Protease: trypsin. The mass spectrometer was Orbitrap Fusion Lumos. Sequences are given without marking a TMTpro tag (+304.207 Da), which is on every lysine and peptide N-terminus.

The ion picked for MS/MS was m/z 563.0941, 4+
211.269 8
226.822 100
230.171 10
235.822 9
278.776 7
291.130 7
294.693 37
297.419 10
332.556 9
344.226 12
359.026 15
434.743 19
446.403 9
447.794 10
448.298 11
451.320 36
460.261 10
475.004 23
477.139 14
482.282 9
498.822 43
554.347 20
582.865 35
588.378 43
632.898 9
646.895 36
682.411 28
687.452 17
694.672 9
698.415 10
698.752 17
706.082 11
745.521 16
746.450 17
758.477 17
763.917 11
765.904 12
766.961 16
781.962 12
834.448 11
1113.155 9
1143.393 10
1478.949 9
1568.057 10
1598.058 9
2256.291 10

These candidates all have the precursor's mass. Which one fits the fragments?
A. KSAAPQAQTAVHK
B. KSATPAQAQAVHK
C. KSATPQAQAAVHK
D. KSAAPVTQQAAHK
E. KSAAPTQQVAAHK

Result: B, KSATPAQAQAVHK.

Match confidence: 99%
Ion assignments: 294.693 y2^2+; 344.226 y3^2+; 448.298 b3^2+; 451.320 y1; 498.822 b4^2+; 582.865 b6^2+; 588.378 y2; 646.895 b7^2+; 682.411 b8^2+; 687.452 y3; 746.450 b9^2+; 758.477 y4; 781.962 b10^2+